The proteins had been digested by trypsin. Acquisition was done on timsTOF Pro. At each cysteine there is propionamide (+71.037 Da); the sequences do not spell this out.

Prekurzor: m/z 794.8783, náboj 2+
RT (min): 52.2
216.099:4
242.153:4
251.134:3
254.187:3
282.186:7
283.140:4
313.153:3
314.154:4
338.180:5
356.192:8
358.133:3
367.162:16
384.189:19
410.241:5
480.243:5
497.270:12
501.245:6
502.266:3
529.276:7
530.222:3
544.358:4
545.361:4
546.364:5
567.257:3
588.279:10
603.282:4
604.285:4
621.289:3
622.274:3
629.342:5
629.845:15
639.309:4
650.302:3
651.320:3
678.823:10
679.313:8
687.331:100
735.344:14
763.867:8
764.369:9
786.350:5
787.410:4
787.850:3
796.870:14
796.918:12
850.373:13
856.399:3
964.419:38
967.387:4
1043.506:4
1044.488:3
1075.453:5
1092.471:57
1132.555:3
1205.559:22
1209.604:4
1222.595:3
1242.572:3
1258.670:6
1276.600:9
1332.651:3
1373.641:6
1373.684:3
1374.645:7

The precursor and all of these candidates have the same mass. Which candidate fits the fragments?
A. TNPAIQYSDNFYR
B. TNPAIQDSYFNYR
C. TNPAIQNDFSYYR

It is C, TNPAIQNDFSYYR.

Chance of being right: 99%
Explained peaks:
b2: 216.10
internal NPA: 283.14
b3: 313.15
y2: 338.18
a4: 356.19
internal QND: 358.13
b4-17: 367.16
b4: 384.19
internal PAIQ: 410.24
b5-17: 480.24
b5: 497.27
y3: 501.25
y4: 588.28
y9(2+): 603.28
internal PAIQND: 639.31
y11-17(2+): 678.82
y11(2+): 687.33
y5: 735.34
parent-17(2+): 786.35
y6: 850.37
y7: 964.42
y8-17: 1075.45
y8: 1092.47
y9: 1205.56
y10: 1276.60
y11: 1373.64
y11 M+1: 1374.65